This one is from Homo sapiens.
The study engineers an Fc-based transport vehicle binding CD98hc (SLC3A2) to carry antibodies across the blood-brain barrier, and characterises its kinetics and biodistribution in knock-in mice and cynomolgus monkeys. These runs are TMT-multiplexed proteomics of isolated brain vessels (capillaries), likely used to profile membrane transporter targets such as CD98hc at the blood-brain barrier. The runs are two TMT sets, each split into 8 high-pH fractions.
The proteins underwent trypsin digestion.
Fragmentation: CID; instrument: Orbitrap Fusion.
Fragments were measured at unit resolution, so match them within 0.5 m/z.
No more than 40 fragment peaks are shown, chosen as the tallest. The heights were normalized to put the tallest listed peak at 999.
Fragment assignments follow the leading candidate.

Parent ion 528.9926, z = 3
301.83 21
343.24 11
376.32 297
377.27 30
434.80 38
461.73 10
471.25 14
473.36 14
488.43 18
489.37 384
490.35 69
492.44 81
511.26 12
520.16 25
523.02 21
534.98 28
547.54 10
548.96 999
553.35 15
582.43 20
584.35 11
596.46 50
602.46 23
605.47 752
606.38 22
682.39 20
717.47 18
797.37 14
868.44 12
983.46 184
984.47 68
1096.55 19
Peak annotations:
| m/z | ion |
|---|---|
| 376.32 | y1 |
| 489.37 | y2 |
| 602.46 | y3 |
| 301.83 | y3++ |
| 717.47 | y4 |
| 343.24 | b1 |
| 553.35 | b3 |
| 682.39 | b4 |
| 868.44 | b6 |
| 434.80 | b6++ |
| 983.46 | b7 |
| 492.44 | b7++ |
| 1096.55 | b8 |
| 548.96 | b8++ |
| 605.47 | b9++ |
| 596.46 | b9-H2O++ |
| 523.02 | precursor-H2O+++ |
| 377.27 | y1 isotope |
| 490.35 | y2 isotope |
| 984.47 | b7 isotope |
Best candidate: [TMT6plex]-LPLEDADIIK[TMT6plex] (confident)
Mods: a TMT 6/10/11-plex tag on the N-terminus and a TMT 6/10/11-plex tag on K10; Formula: C67[13C]8H127N13[15N]2O21; Calculated monoisotopic mass: 1583.9540 Da; Explained intensity: 94%; Cleavages seen: 7 of 9; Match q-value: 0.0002; Taxon: Homo sapiens